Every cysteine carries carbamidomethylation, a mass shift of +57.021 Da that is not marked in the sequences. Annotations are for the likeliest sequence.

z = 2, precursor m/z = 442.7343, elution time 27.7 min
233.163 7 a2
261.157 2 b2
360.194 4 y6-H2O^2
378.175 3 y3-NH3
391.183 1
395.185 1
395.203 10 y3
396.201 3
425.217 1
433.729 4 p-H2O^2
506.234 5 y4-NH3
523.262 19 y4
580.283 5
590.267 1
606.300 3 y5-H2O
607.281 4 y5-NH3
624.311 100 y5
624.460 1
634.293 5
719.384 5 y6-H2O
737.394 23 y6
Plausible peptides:
1. FLTQGYR (0.99)
PTMs: none; Molecular formula: C41H61N11O11; Mass error: -1.3 ppm; Protein match: GTP cyclohydrolase 1 (folE, A0ABY6HWY0); Organism: Candidatus Lokiarchaeum; Measured neutral mass: 883.454 Da; Stretches of unproven order: G5-R7

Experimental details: The sample under study is from Candidatus Lokiarchaeum ossiferum. Experimental condition: material: formaldehyde-crosslinked cell lysate; treatment: anti-Lokiactin antibody pull-down; extract: immunoprecipitation, on-bead digest. Proteolysis: trypsin. Run on timsTOF HT.